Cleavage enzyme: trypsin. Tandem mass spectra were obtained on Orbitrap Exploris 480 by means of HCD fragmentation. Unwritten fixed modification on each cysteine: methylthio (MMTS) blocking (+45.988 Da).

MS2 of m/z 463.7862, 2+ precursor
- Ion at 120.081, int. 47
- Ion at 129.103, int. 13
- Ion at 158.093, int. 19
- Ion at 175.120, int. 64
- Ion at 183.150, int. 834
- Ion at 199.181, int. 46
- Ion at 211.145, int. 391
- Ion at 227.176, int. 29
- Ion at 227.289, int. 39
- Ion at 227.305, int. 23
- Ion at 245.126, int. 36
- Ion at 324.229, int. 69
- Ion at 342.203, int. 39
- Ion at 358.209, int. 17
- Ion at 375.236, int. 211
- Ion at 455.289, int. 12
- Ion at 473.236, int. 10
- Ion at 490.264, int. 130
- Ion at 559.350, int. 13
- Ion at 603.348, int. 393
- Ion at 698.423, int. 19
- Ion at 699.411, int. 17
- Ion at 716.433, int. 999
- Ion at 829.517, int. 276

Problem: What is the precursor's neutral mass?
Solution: With 1.00728 as the proton mass, (m/z − 1.00728) × 2 = 925.558 Da.

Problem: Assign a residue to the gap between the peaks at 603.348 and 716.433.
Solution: Measured gap 113.085 versus residue mass 113.084: a match to leucine or isoleucine (L/I).

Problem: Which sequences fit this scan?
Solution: PIIIDLSR
Match confidence: 99%

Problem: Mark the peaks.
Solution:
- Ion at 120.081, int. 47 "?"
- Ion at 129.103, int. 13 "?"
- Ion at 158.093, int. 19 "y1-NH3+"
- Ion at 175.120, int. 64 "y1+"
- Ion at 183.150, int. 834 "a2+"
- Ion at 199.181, int. 46 "int. II-CO"
- Ion at 211.145, int. 391 "b2+"
- Ion at 227.176, int. 29 "int. II"
- Ion at 227.289, int. 39 "?"
- Ion at 227.305, int. 23 "?"
- Ion at 245.126, int. 36 "y2-NH3+"
- Ion at 324.229, int. 69 "b3+"
- Ion at 342.203, int. 39 "int. IID"
- Ion at 358.209, int. 17 "y3-NH3+"
- Ion at 375.236, int. 211 "y3+"
- Ion at 455.289, int. 12 "int. IIID"
- Ion at 473.236, int. 10 "y4-NH3+"
- Ion at 490.264, int. 130 "y4+"
- Ion at 559.350, int. 13 "?"
- Ion at 603.348, int. 393 "y5+"
- Ion at 698.423, int. 19 "y6-H2O+"
- Ion at 699.411, int. 17 "y6-NH3+"
- Ion at 716.433, int. 999 "y6+"
- Ion at 829.517, int. 276 "y7+"

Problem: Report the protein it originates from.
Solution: Dynamin-2B (DRP2B, Q9LQ55), residues 75 to 82 (not unique: other genes encoding it, 3).